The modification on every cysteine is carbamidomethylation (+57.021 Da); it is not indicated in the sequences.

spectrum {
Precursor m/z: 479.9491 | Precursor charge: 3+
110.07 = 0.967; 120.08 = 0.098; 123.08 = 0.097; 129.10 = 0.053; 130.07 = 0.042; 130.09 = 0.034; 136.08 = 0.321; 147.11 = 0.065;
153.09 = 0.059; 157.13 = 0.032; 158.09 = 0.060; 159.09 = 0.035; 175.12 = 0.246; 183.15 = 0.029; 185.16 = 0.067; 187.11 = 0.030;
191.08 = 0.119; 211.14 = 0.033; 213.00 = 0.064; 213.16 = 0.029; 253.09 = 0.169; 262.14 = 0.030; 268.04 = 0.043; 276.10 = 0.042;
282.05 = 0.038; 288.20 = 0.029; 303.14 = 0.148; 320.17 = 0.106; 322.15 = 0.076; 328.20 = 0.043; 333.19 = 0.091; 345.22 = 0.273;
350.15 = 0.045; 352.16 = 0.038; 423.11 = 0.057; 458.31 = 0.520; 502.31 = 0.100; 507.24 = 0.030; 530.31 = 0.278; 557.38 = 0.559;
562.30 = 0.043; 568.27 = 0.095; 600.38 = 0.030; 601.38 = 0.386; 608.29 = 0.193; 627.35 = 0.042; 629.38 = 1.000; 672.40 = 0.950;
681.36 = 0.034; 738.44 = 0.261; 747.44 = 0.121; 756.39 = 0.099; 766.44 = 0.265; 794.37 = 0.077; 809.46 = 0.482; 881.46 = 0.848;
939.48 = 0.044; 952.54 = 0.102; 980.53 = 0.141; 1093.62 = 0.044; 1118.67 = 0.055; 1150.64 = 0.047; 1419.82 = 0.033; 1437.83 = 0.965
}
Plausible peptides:
1. YRPLVHDVLGLR, 0.99
Modified residues: none; Elemental formula: C66H108N20O16; Calculated monoisotopic mass: 1436.8252 Da; Share of listed intensity explained: 83%; Bond coverage: 9 of 11; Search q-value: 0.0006; Observed mass: 1436.825 Da; Residues the ladder does not order: Y1-R2, P3-L4
Identified fragments: 175.12: y1+ +R, 288.20: y2+ +L, 345.22: y3+ +G, 458.31: y4+ +L, 557.38: y5+ +V, 672.40: y6+ +D, 809.46: y7+ +H, 1118.67: y10+ +PLV, 320.17: b2+ +YR, 530.31: b4+ +PL, 629.38: b5+ +V, 766.44: b6+ +H, 881.46: b7+ +D, 980.53: b8+ +V, 1093.62: b9+ +L, 1150.64: b10+ +G, 158.09: y1-NH3+, 328.20: y3-NH3+, 303.14: b2-NH3+, 502.31: a4+, 601.38: a5+, 738.44: a6+, 952.54: a8+, 1437.83: parent+, 183.15: int(PL-CO), 185.16: int(LV-CO), 211.14: int(PL), 213.16: int(LV), 253.09: int(HD), 352.16: int(VHD), 562.30: int(PLVHD), 110.07: immonium H, 136.08: immonium Y

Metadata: Species: Nicotiana benthamiana. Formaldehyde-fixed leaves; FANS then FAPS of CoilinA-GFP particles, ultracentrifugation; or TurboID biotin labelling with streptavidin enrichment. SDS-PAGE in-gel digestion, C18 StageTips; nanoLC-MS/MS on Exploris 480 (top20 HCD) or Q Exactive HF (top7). Recorded for this sample: material: leaf; extract: streptavidin-enriched biotinylated proteins; treatment: biotin labelling; method: Q Exactive HF, top7; pooled peak list. Cleavage enzyme: trypsin. Fragment m/z values are singly charged equivalents where a charge could be assigned, and as recorded otherwise.